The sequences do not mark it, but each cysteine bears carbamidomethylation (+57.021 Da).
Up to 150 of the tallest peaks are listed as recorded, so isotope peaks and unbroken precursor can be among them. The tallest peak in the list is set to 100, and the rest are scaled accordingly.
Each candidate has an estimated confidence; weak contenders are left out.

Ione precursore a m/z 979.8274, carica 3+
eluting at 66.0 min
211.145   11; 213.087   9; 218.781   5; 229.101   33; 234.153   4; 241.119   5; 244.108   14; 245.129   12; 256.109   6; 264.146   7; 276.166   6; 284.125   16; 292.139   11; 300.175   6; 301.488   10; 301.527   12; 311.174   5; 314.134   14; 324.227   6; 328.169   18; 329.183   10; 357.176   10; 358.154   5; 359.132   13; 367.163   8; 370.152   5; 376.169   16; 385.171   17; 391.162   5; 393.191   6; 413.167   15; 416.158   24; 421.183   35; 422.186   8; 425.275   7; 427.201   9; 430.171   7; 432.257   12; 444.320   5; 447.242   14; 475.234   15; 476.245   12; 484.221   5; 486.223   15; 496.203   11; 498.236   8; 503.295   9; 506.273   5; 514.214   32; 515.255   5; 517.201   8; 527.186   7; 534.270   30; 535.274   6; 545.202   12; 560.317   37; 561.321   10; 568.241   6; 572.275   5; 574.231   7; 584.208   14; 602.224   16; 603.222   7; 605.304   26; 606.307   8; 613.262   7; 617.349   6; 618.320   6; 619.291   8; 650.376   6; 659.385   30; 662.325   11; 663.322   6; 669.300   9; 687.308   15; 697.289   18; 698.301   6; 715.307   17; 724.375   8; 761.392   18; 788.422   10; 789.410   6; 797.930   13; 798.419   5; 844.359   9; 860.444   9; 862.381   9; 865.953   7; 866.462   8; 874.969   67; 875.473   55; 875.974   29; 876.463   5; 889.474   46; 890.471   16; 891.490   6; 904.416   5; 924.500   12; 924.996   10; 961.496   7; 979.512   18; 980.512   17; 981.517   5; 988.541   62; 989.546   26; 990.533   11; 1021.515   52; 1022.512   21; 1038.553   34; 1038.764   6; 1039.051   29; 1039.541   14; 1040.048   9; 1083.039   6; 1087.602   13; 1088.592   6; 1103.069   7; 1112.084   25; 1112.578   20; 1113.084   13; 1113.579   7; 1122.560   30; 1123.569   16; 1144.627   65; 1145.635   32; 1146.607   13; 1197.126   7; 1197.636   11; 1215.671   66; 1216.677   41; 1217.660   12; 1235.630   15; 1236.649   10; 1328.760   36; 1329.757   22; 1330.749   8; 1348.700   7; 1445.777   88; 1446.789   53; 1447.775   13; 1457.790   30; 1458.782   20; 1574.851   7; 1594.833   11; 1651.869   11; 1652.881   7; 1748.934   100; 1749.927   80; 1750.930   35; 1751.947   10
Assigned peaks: y2 (276.17); y4 (432.26); y5 (503.30); y6 (560.32); y7 (659.39); y8 (788.42); y9 (889.47); y10 (988.54); y11 (1087.60); y12 (1144.63); y13 (1215.67); y14 (1328.76); y15 (1457.79); y16 (1594.83); y16(2+) (797.93); y17 (1651.87); y18 (1748.93); y18(2+) (874.97); y19(2+) (924.50); y21(2+) (1038.55); y22(2+) (1112.08); y24(2+) (1197.13); y26(3+) (860.44); b3 (359.13); b4 (416.16); b5 (545.20); b6 (602.22); b7 (715.31); b8 (862.38); y16-NH3(2+) (789.41); y18-H2O(2+) (865.95); y18-NH3(2+) (866.46); y22-H2O(2+) (1103.07); b5-H2O (527.19); b6-H2O (584.21); b7-H2O (697.29); b8-H2O (844.36); a5 (517.20); a7 (687.31); internal PM (229.10); internal GW (244.11); internal FP (245.13); internal PGH (292.14); internal PMV (328.17); internal AGVT (329.18); internal GEGI (357.18); internal FPM (376.17); internal PGHE (421.18); internal GWGE (430.17); internal FPMV (475.23); internal PGHEI (534.27); internal PGHEIA (605.30); internal PGHE 13C (422.19); internal PGHEI 13C (535.27); y6 13C (561.32); b6 13C (603.22); internal PGHEIA 13C (606.31); y18(2+) 13C (875.47); y18(2+) 13C2 (875.97); y9 13C (890.47); y19(2+) 13C (925.00); y10 13C (989.55); y21(2+) 13C (1039.05); y22(2+) 13C (1112.58); y22(2+) 13C2 (1113.08); y22(2+) 13C3 (1113.58); y12 13C (1145.64); y24(2+) 13C (1197.64); y13 13C (1216.68); y14 13C (1329.76); y14 13C2 (1330.75); y15 13C (1458.78); y17 13C (1652.88); y18 13C (1749.93); y18 13C2 (1750.93); y18 13C3 (1751.95)
Leading candidate: DGWGEGIFPMVPGHEIAGVVTEVGAGVTR [99%]
Mods: none | Molecular formula: C131H201N35O40S | Error: +3.8 ppm | Explained intensity: 66% | Bond coverage: 23 of 28 | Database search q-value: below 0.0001 | Neutral mass: 2936.460 Da | Order not shown by the fragments: D1-W3, P9-M10, G26-V27, T28-R29

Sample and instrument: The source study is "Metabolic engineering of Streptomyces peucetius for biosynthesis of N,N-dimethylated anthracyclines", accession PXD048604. Species sampled: Streptomyces peucetius subsp. caesius. Peptides were generated by digestion with trypsin. Acquisition details: instrument Q Exactive HF, fragmentation HCD.